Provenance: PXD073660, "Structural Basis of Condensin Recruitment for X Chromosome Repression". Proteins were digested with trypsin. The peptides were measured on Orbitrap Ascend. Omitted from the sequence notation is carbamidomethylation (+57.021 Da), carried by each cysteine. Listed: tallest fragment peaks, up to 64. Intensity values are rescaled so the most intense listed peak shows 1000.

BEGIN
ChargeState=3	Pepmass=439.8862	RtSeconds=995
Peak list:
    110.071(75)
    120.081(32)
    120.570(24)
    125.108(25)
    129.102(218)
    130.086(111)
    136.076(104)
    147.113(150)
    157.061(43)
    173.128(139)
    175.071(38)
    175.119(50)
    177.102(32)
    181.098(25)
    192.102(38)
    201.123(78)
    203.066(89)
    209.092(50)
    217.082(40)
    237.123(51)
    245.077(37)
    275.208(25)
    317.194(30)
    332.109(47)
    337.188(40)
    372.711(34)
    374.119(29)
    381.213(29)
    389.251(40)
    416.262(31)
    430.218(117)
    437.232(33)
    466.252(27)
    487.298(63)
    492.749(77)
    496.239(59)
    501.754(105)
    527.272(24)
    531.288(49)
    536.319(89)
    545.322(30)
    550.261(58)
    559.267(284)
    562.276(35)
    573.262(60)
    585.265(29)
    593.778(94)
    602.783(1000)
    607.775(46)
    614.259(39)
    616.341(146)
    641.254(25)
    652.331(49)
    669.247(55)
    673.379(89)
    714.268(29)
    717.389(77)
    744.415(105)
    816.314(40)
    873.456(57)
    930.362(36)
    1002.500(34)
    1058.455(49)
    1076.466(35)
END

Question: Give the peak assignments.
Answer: 147.11 = y1 +K | 275.21 = y2 +K | 389.25 = y3 +N | 536.32 = y4 +F | 673.38 = y5 +H | 744.42 = y6 +A | 372.71 = y6 2+ | 873.46 = y7 +E | 437.23 = y7 2+ | 1002.50 = y8 +E | 501.75 = y8 2+ | 559.27 = y9 2+ +D | 602.78 = y10 2+ +S | 201.12 = b2 +LS | 129.10 = y1-H2O | 130.09 = y1-NH3 | 492.75 = y8-H2O 2+ | 550.26 = y9-H2O 2+ | 593.78 = y10-H2O 2+ | 173.13 = a2 | 175.07 = internal SD-CO | 203.07 = internal SD | 217.08 = internal DE-CO | 245.08 = internal DE | 332.11 = internal SDE | 374.12 = internal DEE | 527.27 = internal HFNK | 110.07 = imm. H | 120.08 = imm. F

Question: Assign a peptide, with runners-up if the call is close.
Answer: LSDEEAHFNKK
Reliability: firm, 99%